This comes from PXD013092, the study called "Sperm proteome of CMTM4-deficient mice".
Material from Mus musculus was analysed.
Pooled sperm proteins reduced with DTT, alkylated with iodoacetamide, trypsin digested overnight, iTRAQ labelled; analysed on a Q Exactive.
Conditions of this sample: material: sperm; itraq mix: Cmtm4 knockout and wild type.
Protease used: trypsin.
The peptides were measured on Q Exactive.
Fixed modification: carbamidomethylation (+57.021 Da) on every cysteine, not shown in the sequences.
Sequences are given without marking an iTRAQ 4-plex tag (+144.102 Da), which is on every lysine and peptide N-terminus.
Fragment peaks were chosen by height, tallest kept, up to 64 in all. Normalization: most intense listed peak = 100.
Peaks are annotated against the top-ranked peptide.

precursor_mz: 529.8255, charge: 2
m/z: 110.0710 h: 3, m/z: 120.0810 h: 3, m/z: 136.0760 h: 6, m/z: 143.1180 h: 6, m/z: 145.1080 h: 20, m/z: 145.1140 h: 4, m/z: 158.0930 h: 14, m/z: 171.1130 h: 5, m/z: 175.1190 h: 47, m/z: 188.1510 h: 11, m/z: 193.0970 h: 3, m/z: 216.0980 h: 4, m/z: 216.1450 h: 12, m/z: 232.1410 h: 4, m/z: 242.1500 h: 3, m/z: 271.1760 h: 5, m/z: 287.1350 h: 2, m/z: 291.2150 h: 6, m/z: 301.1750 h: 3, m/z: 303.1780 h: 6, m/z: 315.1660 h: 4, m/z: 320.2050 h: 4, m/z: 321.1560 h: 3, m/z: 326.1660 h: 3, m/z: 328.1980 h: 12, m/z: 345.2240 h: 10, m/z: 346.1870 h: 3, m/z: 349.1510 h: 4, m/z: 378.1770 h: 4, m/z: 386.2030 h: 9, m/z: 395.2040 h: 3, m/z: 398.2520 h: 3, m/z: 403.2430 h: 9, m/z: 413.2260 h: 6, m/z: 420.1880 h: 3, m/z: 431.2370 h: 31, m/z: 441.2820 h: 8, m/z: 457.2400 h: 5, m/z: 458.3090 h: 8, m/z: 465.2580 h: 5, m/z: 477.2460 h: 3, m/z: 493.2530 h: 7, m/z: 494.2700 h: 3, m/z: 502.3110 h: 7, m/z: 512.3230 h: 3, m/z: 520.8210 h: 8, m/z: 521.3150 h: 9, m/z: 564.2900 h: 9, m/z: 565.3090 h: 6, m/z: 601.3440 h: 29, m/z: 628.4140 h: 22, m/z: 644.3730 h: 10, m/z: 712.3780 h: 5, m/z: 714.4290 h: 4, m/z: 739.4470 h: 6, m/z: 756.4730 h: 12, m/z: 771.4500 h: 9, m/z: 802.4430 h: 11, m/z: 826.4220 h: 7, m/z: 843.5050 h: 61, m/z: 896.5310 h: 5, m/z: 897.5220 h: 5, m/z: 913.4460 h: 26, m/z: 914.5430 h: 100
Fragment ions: 143.1180 = VA-CO internal; 145.1080 = tag ion; 158.0930 = y1-NH3; 171.1130 = VA internal; 175.1190 = y1; 188.1510 = a1; 216.0980 = SQ internal; 216.1450 = b1; 242.1500 = AIG internal; 271.1760 = y2-NH3; 303.1780 = b2; 315.1660 = SQV internal; 328.1980 = y3-NH3; 345.2240 = y3; 386.2030 = SQVA internal; 403.2430 = a3; 413.2260 = b3-H2O; 431.2370 = b3; 441.2820 = y4-NH3; 458.3090 = y4; 512.3230 = y5-NH3; 520.8210 = p-H2O^2+; 521.3150 = p-NH3^2+; 601.3440 = b5; 628.4140 = y6; 714.4290 = b6; 739.4470 = y7-NH3; 756.4730 = y7; 771.4500 = b7; 843.5050 = y8
Candidates, best first:
1) ASQVAIGIR, high, 99%
Modifications: only the fixed ones | Theoretical neutral mass: 1057.6366 Da | Explained intensity: 58% | Backbone bonds with an ion: 7 of 8 | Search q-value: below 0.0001 | Measured neutral mass: 1057.636 Da | Order not shown by the fragments: V4-A5